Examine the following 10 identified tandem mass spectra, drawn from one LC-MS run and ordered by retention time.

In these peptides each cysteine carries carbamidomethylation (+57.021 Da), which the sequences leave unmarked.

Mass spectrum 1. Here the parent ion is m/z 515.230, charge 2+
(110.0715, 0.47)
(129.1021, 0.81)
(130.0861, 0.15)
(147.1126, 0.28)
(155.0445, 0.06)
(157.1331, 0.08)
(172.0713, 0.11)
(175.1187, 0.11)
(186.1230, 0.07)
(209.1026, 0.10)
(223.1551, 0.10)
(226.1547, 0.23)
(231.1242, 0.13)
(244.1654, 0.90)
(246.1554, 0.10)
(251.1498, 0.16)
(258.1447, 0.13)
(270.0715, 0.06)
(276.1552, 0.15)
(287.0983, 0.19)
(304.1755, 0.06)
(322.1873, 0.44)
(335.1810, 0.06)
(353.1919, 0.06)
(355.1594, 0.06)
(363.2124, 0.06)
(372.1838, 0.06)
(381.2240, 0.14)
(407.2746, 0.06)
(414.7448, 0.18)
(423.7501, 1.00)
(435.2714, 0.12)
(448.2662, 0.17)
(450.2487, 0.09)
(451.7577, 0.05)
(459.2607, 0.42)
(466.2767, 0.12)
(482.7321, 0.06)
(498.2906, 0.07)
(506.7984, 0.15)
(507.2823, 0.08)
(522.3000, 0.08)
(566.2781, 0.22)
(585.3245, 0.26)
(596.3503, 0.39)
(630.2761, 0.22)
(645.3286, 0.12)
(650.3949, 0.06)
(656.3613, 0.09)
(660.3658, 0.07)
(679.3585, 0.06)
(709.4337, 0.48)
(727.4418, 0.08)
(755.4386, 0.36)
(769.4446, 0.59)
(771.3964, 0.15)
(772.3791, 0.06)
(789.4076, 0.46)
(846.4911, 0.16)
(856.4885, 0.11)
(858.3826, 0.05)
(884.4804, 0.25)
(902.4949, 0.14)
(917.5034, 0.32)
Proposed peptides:
  GNDLGNM[+15.9949]HR (confidence 0.90)
Chemical formula: C39H64N16O15S
Calculated monoisotopic mass: 1028.4458 Da
Explained intensity: 13%
Bonds covered: 4 of 8
Protein match: Translation initiation factor IF-3, mitochondrial (MTIF3, Q9H2K0)
Protein's organism: Homo sapiens
Observed mass: 1028.445 Da
Labelled peaks:
110.0715,imm H
155.0445,b2-NH3
172.0713,b2
175.1187,y1
270.0715,b3-NH3
287.0983,b3
372.1838,y6 2+
566.2781,y5-CH4SO
630.2761,y5
679.3585,y6-CH4SO
858.3826,y7

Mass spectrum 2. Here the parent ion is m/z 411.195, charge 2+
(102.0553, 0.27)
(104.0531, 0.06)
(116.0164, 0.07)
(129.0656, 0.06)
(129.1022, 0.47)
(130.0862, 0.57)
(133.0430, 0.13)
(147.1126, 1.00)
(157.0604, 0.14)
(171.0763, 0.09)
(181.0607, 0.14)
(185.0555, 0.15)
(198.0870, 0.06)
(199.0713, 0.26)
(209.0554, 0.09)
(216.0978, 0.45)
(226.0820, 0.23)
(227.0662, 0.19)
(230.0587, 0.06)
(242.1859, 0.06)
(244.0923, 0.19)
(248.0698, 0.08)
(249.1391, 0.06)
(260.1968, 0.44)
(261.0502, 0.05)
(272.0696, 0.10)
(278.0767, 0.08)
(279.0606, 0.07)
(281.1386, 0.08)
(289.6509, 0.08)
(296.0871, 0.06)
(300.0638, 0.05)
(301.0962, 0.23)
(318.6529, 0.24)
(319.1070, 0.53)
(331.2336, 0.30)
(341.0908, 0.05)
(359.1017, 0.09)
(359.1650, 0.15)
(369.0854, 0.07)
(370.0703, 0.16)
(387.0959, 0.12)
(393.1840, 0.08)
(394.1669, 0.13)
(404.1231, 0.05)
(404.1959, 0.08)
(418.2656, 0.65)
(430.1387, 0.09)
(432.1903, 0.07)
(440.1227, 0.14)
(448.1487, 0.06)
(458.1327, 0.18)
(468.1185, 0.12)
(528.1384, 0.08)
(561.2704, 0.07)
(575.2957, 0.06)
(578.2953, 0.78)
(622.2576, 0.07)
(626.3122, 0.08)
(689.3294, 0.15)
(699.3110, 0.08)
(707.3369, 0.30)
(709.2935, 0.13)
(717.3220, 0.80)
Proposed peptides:
  NECSAIK (confidence 0.99)
Chemical formula: C32H56N10O13S
Calculated monoisotopic mass: 820.3749 Da
Explained intensity: 63%
Bonds covered: 6 of 6
Protein match: Histone-lysine N-methyltransferase SMYD1 (SMYD1, Q8NB12)
Protein's organism: Homo sapiens
Observed mass: 820.375 Da
Labelled peaks:
102.0553,imm E
129.1022,y1-H2O
130.0862,y1-NH3
133.0430,imm C(cam)
147.1126,y1
216.0978,a2
226.0820,b2-H2O
227.0662,b2-NH3
230.0587,int CS-H2O
242.1859,y2-H2O
244.0923,b2
248.0698,int CS
260.1968,y2
281.1386,y5-NH3 2+
289.6509,y5 2+
301.0962,int CSA-H2O
319.1070,int CSA
331.2336,y3
387.0959,b3-NH3
404.1231,b3
418.2656,y4
432.1903,int CSAI
448.1487,int ECSA
561.2704,y5-NH3
578.2953,y5
689.3294,y6-H2O
707.3369,y6

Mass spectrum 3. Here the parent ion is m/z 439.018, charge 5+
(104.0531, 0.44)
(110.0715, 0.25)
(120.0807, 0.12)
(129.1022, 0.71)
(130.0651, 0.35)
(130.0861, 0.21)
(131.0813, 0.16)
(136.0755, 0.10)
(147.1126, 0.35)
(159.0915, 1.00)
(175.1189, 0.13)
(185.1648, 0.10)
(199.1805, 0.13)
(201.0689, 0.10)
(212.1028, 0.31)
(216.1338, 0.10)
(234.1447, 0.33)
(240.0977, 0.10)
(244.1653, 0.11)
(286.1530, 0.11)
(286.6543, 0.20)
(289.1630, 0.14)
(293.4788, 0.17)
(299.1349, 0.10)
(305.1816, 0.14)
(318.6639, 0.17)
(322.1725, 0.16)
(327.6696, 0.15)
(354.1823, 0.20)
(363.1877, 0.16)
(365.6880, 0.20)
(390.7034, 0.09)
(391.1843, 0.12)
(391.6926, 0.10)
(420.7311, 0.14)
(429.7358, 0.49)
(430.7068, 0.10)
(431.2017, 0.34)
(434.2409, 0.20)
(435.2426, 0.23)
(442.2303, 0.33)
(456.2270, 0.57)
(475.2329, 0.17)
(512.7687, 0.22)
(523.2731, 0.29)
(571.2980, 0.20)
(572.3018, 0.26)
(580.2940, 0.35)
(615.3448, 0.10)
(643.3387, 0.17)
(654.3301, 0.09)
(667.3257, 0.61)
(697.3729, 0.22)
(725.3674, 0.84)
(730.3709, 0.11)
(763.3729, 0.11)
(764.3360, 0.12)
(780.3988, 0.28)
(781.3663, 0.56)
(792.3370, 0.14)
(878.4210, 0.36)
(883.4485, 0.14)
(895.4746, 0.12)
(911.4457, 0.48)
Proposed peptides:
  TRHTASAWLMSAPNSGPHNR (confidence 0.99)
Chemical formula: C92H143N33O28S
Calculated monoisotopic mass: 2190.0501 Da
Explained intensity: 56%
Bonds covered: 12 of 19
Protein match: N-acetylmuramoyl-L-alanine amidase (PGLYRP2, Q96PD5)
Protein's organism: Homo sapiens
Observed mass: 2190.054 Da
Labelled peaks:
104.0531,imm M
110.0715,imm H
159.0915,imm W
175.1189,y1
212.1028,int PN
289.1630,y2
293.4788,y8 3+
299.1349,int PNS
318.6639,b6-H2O 2+
327.6696,b6 2+
354.1823,b7-H2O 2+
363.1877,b7 2+
391.1843,y7 2+
430.7068,y8-H2O 2+
431.2017,y8-NH3 2+
456.2270,b8 2+
475.2329,y9 2+
512.7687,b9 2+
523.2731,y4
580.2940,y5
654.3301,b6
667.3257,y6
697.3729,a7
725.3674,b7
764.3360,y7-NH3
781.3663,y7
878.4210,y8
883.4485,a8
911.4457,b8

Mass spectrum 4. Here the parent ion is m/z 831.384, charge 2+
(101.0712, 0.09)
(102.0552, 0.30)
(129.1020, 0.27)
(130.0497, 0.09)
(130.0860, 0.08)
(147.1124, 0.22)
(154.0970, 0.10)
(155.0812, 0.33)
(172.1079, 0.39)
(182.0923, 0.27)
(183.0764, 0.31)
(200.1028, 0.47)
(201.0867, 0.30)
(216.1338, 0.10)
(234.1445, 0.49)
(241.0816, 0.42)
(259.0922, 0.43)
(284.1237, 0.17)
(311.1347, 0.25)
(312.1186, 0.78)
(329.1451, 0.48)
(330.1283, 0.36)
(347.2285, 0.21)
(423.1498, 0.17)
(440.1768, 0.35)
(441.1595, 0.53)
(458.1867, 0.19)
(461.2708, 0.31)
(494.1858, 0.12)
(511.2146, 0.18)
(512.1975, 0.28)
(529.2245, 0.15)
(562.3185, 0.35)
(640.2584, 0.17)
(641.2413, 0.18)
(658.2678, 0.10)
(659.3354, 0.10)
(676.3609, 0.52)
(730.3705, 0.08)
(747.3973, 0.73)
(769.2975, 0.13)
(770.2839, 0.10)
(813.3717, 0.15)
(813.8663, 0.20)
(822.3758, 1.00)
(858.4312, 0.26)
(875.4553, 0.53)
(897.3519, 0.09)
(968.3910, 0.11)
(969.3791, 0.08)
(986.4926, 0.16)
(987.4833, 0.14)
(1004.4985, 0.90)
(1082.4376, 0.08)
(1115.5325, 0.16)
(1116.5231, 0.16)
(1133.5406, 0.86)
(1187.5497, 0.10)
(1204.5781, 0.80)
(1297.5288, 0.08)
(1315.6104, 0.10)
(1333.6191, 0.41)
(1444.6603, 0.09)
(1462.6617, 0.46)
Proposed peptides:
  QAEEAEEQANTNLSK (confidence 0.99)
Chemical formula: C66H108N20O30
Calculated monoisotopic mass: 1660.7540 Da
Explained intensity: 92%
Bonds covered: 13 of 14
Observed mass: 1660.753 Da
Labelled peaks:
101.0712,a1
102.0552,imm E
129.1020,y1-H2O
130.0860,y1-NH3
147.1124,y1
172.1079,a2
182.0923,b2-H2O
183.0764,b2-NH3
200.1028,b2
201.0867,int AE
216.1338,y2-H2O
234.1445,y2
241.0816,int EE-H2O
259.0922,int EE
311.1347,b3-H2O
312.1186,b3-NH3
329.1451,b3
330.1283,int AEE
347.2285,y3
440.1768,b4-H2O
441.1595,b4-NH3
458.1867,b4
461.2708,y4
511.2146,b5-H2O
512.1975,b5-NH3
529.2245,b5
562.3185,y5
640.2584,b6-H2O
641.2413,b6-NH3
658.2678,b6
659.3354,y6-NH3
676.3609,y6
730.3705,y7-NH3
747.3973,y7
769.2975,b7-H2O
770.2839,b7-NH3
822.3758,p-H2O 2+
858.4312,y8-NH3
875.4553,y8
897.3519,b8-H2O
968.3910,b9-H2O
969.3791,b9-NH3
986.4926,y9-H2O
1004.4985,y9
1082.4376,b10-H2O
1115.5325,y10-H2O
1116.5231,y10-NH3
1133.5406,y10
1187.5497,y11-NH3
1204.5781,y11
1297.5288,b12-H2O
1315.6104,y12-H2O
1333.6191,y12
1444.6603,y13-H2O
1462.6617,y13

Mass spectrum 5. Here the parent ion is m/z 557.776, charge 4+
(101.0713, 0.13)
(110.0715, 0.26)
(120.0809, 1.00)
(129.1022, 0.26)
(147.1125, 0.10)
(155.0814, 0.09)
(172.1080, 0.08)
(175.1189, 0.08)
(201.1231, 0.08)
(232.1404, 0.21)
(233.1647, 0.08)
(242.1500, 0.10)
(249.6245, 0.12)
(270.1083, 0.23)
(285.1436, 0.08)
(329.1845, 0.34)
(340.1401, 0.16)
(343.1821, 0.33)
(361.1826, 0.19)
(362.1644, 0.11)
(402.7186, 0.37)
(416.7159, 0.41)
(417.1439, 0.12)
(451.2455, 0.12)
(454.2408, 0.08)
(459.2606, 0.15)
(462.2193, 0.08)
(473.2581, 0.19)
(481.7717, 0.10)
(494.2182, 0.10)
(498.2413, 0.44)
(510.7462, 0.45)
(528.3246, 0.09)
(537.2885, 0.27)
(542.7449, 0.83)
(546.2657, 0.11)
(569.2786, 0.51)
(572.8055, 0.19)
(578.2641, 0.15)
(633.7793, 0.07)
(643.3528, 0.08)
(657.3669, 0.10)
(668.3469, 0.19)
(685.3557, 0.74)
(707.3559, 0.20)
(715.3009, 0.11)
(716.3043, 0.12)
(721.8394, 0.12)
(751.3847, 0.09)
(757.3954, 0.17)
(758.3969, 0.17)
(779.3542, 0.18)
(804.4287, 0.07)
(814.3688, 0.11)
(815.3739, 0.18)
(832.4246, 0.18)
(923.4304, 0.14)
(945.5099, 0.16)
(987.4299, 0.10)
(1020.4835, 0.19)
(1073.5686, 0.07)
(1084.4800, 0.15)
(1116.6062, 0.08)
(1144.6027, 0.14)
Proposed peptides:
  FFRPHFLQAPGDM[+15.9949]VAHEGR (confidence 0.99)
Chemical formula: C101H146N30O26S
Calculated monoisotopic mass: 2227.0745 Da
Explained intensity: 75%
Bonds covered: 14 of 18
Protein match: Myopalladin (MYPN, Q86TC9)
Protein's organism: Homo sapiens
Observed mass: 2227.075 Da
Labelled peaks:
101.0713,imm Q
110.0715,imm H
120.0809,imm F
155.0814,int PG
175.1189,y1
232.1404,y2
242.1500,int LQ
249.6245,y4 2+
270.1083,int PGD
285.1436,y5 2+
343.1821,b5 2+
361.1826,y3
362.1644,y10 3+
416.7159,b6 2+
417.1439,int PGDM[+15.9949]
451.2455,b3
462.2193,y9-CH4SO 2+
473.2581,b7 2+
494.2182,y9 2+
498.2413,y4
510.7462,y10-CH4SO 2+
537.2885,b8 2+
542.7449,y10 2+
546.2657,y11-CH4SO 2+
569.2786,y5
572.8055,b9 2+
578.2641,y11 2+
633.7793,y12-NH3 2+
668.3469,y6
685.3557,b5
707.3559,b12 2+
751.3847,y7-CH4SO
804.4287,a6
832.4246,b6
923.4304,y9-CH4SO
945.5099,b7
987.4299,y9
1020.4835,y10-CH4SO
1073.5686,b8
1084.4800,y10
1116.6062,a9
1144.6027,b9

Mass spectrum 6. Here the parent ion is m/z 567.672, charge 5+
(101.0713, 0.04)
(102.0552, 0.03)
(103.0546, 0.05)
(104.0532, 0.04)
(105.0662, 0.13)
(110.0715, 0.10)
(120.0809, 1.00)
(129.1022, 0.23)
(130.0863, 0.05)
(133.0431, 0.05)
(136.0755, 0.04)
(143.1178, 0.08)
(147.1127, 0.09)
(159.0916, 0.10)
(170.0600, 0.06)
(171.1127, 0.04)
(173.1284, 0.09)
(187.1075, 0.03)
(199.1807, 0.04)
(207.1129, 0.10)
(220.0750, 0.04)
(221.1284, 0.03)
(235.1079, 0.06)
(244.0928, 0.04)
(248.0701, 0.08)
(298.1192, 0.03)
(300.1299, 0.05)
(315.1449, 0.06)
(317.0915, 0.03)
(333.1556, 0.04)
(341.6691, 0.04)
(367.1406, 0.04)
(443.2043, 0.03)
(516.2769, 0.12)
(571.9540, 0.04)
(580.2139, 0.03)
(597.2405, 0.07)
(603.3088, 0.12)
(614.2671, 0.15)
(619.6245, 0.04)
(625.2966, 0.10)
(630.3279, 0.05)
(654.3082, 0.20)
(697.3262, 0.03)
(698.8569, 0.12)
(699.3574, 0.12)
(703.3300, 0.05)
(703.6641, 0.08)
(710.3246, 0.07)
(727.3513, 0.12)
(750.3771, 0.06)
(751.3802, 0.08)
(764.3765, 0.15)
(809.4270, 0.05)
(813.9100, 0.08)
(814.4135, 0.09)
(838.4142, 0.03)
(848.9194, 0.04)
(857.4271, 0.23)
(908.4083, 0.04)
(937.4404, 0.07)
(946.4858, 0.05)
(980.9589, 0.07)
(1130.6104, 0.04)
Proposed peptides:
  WQQGNIFSCSVMHEALH[+15.9949]NRFTQK (confidence 0.95)
Chemical formula: C123H184N38O36S2
Calculated monoisotopic mass: 2833.3177 Da
Explained intensity: 76%
Bonds covered: 14 of 22
Protein match: Immunoglobulin heavy constant gamma 3 (IGHG3, P01860)
Protein's organism: Homo sapiens
Observed mass: 2833.324 Da
Labelled peaks:
101.0713,imm Q
102.0552,imm E
104.0532,imm M
110.0715,imm H
120.0809,imm F
129.1022,y1-H2O
130.0863,y1-NH3
133.0431,imm C(cam)
147.1127,y1
159.0916,imm W
187.1075,int SV
207.1129,int FS-CO
220.0750,int SC-CO
235.1079,int FS
248.0701,int SC
298.1192,b2-NH3
300.1299,int QGN
315.1449,b2
443.2043,b3
571.9540,y14 3+
597.2405,b5-NH3
614.2671,b5
625.2966,y15 3+
630.3279,y10 2+
654.3082,y16 3+
698.8569,y11 2+
699.3574,a6
703.3300,y17 3+
703.6641,y17 3+ isotope
710.3246,b6-NH3
727.3513,b6
764.3765,y12 2+
813.9100,y13 2+
814.4135,y13 2+ isotope
848.9194,y14-NH3 2+
857.4271,y14 2+
937.4404,y15 2+
946.4858,y7
980.9589,y16 2+
1130.6104,y9

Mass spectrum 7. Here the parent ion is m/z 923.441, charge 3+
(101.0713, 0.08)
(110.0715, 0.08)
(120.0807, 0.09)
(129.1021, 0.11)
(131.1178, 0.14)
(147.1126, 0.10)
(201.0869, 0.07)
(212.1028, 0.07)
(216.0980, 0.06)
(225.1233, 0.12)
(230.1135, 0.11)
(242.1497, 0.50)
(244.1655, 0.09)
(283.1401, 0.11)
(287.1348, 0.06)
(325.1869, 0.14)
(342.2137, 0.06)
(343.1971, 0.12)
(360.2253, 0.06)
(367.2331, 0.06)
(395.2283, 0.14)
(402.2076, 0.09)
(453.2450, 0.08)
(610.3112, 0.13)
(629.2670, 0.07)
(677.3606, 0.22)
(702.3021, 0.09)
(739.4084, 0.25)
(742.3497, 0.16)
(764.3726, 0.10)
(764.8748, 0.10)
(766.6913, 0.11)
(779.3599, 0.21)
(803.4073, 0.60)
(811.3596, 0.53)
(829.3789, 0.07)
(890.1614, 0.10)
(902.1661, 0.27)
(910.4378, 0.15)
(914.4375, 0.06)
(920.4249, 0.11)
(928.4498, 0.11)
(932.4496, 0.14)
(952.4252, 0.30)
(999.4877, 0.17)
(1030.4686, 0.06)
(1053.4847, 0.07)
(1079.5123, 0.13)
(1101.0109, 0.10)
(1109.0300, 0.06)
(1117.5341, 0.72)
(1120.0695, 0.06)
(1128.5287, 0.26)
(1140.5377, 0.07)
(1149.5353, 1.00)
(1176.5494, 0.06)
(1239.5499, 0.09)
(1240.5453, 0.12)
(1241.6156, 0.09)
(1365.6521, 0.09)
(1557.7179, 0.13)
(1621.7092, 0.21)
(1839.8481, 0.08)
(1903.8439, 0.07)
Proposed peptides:
  LQTQPPSLPGQPPM[+15.9949]YSGTFDCFRK (confidence 0.90)
Chemical formula: C123H186N32O37S2
Calculated monoisotopic mass: 2767.3098 Da
Explained intensity: 53%
Bonds covered: 9 of 23
Protein match: Mitochondrial carnitine/acylcarnitine carrier protein (SLC25A20, O43772)
Protein's organism: Homo sapiens
Observed mass: 2767.301 Da
Labelled peaks:
101.0713,imm Q
120.0807,imm F
129.1021,y1-H2O
147.1126,y1
225.1233,b2-NH3
242.1497,b2
283.1401,int PGQ
325.1869,b3-H2O
343.1971,b3
395.2283,int PPSL
453.2450,b4-H2O
610.3112,y4
779.3599,y13-CH4SO 2+
811.3596,y13 2+
920.4249,y16-CH4SO 2+
952.4252,y16 2+
1030.4686,y8
1101.0109,y19 2+
1117.5341,y20-CH4SO 2+
1140.5377,y20-H2O 2+
1149.5353,y20 2+
1557.7179,y13-CH4SO
1621.7092,y13
1839.8481,y16-CH4SO
1903.8439,y16

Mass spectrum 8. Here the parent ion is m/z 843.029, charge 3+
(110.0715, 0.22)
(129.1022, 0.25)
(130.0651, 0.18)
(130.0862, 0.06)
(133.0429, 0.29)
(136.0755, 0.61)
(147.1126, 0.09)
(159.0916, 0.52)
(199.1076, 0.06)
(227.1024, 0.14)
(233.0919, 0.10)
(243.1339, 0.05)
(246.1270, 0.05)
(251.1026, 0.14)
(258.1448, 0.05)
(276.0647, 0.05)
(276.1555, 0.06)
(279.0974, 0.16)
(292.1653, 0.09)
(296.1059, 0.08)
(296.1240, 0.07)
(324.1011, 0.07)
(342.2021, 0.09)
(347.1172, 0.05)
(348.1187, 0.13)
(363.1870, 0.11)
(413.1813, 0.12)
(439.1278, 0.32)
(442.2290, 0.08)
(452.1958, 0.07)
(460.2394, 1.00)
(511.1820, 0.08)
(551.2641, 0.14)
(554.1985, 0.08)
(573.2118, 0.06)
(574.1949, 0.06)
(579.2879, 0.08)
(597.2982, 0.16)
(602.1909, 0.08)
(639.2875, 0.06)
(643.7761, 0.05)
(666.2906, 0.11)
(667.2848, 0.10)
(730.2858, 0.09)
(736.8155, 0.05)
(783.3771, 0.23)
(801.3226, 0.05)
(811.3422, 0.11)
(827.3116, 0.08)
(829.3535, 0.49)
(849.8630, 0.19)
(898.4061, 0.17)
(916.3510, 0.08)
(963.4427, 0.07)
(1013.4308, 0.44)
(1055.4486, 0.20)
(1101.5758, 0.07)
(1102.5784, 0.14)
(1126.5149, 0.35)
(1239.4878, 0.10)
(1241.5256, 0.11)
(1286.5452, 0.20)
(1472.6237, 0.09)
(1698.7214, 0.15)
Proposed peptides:
  YDCYKVPEWCLDDWHPSEK (confidence 0.99)
Chemical formula: C114H155N27O35S2
Calculated monoisotopic mass: 2526.0620 Da
Explained intensity: 85%
Bonds covered: 16 of 18
Protein match: NADH dehydrogenase [ubiquinone] 1 beta subcomplex subunit 9 (NDUFB9, Q9Y6M9)
Protein's organism: Homo sapiens
Observed mass: 2526.065 Da
Labelled peaks:
110.0715,imm H
129.1022,y1-H2O
130.0862,y1-NH3
133.0429,imm C(cam)
136.0755,imm Y
147.1126,y1
159.0916,imm W
199.1076,int PE-CO
227.1024,int PE
251.1026,a2
258.1448,y2-H2O
276.0647,int DC
276.1555,y2
279.0974,b2
292.1653,int YK
296.1059,int CY-CO
324.1011,int CY
347.1172,int WC
363.1870,y3
413.1813,int PEW
439.1278,b3
442.2290,y4-H2O
452.1958,int CYK
460.2394,y4
551.2641,int CYKV
554.1985,int DDWH
573.2118,int PEWC
574.1949,a4
579.2879,y5-H2O
597.2982,y5
602.1909,b4
643.7761,y10 2+
730.2858,b5
736.8155,y11 2+
783.3771,y6
801.3226,int PEWCLD
811.3422,b6-H2O
829.3535,b6
849.8630,y13 2+
898.4061,y7
963.4427,y15 2+
1013.4308,y8
1055.4486,b8
1126.5149,y9
1241.5256,b9
1286.5452,y10
1472.6237,y11
1698.7214,y13

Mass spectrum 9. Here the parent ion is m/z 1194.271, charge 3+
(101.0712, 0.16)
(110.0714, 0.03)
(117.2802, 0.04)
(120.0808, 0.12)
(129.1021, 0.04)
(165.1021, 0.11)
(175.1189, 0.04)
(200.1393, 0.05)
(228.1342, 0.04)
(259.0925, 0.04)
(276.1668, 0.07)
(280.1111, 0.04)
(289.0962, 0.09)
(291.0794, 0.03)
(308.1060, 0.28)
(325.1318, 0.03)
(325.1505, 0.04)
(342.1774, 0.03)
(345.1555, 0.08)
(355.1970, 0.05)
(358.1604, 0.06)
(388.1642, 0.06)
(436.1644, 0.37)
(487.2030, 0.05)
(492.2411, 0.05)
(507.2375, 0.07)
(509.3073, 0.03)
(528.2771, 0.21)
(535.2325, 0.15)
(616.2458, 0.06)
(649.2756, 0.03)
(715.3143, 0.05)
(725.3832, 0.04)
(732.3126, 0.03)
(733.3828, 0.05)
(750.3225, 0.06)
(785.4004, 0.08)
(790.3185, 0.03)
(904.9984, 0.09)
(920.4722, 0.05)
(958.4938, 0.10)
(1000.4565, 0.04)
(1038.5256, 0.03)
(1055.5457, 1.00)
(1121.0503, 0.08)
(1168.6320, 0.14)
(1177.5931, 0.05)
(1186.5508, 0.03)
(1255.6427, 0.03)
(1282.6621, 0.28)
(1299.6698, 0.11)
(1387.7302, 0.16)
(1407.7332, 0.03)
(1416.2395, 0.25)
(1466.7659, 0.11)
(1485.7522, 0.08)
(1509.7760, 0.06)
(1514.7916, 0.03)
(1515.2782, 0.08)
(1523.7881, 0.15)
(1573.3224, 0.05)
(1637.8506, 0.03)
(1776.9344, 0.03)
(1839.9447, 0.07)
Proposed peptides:
  FCQVNTGPLPLLGQSEPEKWMLPPQGAISETR (confidence 0.99)
Chemical formula: C159H250N42O48S2
Calculated monoisotopic mass: 3579.7854 Da
Explained intensity: 84%
Bonds covered: 19 of 31
Protein match: D-glutamate cyclase, mitochondrial (DGLUCY, Q7Z3D6)
Protein's organism: Homo sapiens
Observed mass: 3579.791 Da
Labelled peaks:
101.0712,imm Q
120.0808,imm F
175.1189,y1
200.1393,int QV-CO
228.1342,int QV
276.1668,y2
280.1111,a2
289.0962,int CQ
308.1060,b2
342.1774,int QVN
355.1970,int PEK
388.1642,int CQV
436.1644,b3
492.2411,y4
507.2375,a4
509.3073,int PLLGQ
528.2771,y10 2+
535.2325,b4
649.2756,b5
732.3126,b6-H2O
733.3828,y7
750.3225,b6
785.4004,int PEKWML
790.3185,b7-NH3
920.4722,y16 2+
958.4938,y9
1000.4565,b9-NH3
1038.5256,y10-NH3
1055.5457,y10
1121.0503,y20 2+
1168.6320,y11
1177.5931,y21 2+
1282.6621,y23 2+
1299.6698,y12
1387.7302,y25 2+
1407.7332,y26-NH3 2+
1416.2395,y26 2+
1466.7659,y27 2+
1485.7522,y13
1514.7916,y28-H2O 2+
1515.2782,y28-NH3 2+
1523.7881,y28 2+
1573.3224,y29 2+
1839.9447,y16

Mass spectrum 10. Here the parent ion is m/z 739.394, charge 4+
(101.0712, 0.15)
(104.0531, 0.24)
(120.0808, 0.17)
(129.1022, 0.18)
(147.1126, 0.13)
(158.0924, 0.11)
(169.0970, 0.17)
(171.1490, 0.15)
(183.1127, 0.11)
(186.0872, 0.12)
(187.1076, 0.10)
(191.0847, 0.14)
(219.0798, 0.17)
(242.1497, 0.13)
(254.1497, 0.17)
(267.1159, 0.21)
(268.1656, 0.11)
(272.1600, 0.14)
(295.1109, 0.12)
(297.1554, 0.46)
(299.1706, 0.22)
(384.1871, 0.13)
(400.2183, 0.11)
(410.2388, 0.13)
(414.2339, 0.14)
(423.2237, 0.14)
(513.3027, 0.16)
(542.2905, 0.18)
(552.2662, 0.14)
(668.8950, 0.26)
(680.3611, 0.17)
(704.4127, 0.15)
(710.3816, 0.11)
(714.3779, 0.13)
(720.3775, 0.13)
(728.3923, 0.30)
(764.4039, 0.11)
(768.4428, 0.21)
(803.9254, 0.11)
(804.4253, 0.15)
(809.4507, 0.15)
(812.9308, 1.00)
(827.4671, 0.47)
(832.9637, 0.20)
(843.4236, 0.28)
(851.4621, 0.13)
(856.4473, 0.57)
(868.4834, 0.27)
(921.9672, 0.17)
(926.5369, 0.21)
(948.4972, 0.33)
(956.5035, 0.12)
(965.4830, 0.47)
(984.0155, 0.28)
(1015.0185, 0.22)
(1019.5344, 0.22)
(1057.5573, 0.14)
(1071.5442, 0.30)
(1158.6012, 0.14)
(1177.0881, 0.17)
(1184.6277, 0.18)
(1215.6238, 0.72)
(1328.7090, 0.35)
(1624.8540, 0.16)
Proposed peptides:
  ISALQSAGVVVSMSPAQLGTTIYKEFEK (confidence 0.98)
Chemical formula: C132H216N32O42S
Calculated monoisotopic mass: 2953.5471 Da
Explained intensity: 72%
Bonds covered: 20 of 27
Protein match: Succinate--CoA ligase [ADP/GDP-forming] subunit alpha, mitochondrial (SUCLG1, P53597)
Protein's organism: Homo sapiens
Observed mass: 2953.547 Da
Labelled peaks:
101.0712,imm Q
104.0531,imm M
120.0808,imm F
129.1022,y1-H2O
147.1126,y1
169.0970,int PA
183.1127,b2-H2O
187.1076,int VS
191.0847,int SM-CO
219.0798,int SM
242.1497,int LQ
254.1497,b3-H2O
272.1600,b3
297.1554,int PAQ
299.1706,int QLG
384.1871,int SPAQ
400.2183,int SALQ
410.2388,int PAQL
423.2237,y3
513.3027,b5
542.2905,y14 3+
552.2662,y4
680.3611,y5
710.3816,b8-H2O
720.3775,y12-NH3 2+
728.3923,b8
764.4039,y13 2+
803.9254,y14-H2O 2+
804.4253,y14-NH3 2+
809.4507,b9-H2O
812.9308,y14 2+
827.4671,b9
843.4236,y6
856.4473,y15 2+
921.9672,y16 2+
926.5369,b10
956.5035,y7
965.4830,y17 2+
1015.0185,y18 2+
1057.5573,y8
1158.6012,y9
1215.6238,y10
1328.7090,y11
1624.8540,y14

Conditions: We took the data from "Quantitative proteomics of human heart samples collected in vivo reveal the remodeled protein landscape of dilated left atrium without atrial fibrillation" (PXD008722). Derived from Homo sapiens. Recorded for this sample: material: right atrium biopsy; clinical group: mitral valve regurgitation; fraction: 5. Proteolysis: trypsin. Instrument = Q Exactive; fragmentation = HCD.